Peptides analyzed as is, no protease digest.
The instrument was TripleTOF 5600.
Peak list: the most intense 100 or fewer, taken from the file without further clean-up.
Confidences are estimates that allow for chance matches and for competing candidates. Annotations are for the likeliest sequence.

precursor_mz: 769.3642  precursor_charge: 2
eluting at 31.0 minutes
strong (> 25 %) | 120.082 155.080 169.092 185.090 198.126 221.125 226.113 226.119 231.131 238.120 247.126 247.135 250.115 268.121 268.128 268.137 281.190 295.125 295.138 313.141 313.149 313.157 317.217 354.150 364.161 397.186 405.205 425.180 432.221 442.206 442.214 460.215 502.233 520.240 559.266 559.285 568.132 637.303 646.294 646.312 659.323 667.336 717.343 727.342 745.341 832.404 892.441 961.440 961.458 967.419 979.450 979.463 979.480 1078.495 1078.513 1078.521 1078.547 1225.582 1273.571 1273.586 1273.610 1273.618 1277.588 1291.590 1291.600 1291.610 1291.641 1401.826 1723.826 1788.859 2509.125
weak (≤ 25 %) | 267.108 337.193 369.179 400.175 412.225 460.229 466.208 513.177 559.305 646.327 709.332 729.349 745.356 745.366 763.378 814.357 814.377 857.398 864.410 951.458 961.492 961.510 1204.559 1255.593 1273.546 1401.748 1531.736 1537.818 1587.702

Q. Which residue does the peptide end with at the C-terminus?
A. Glutamate, i.e. E.

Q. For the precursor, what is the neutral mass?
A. 1536.714 Da = 2 × (m/z − 1.00728).

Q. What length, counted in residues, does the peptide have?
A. Residue count: 16.

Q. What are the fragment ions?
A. y6 (559.266), b4-H2O (295.138), b14-H2O (1273.586), b3 (226.119), y2 (247.126), b10 (979.450), b4 (313.149), y7 (646.312), a5 (432.221), y11 (1078.513), b10-H2O (961.440), b5 (460.215), b8-H2O (727.342), F immonium (120.082), y12 (1225.582), b2 (155.080), internal-PSTFS (520.240), b14 (1291.600), b5-H2O (442.206), a3 (198.126), b9 (892.441), b8 (745.356), internal-PAGSV (412.225), a10 (951.458), b13 (1204.559)

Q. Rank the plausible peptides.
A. GPASFPSTFSPAGSVE
Estimated probability: 99%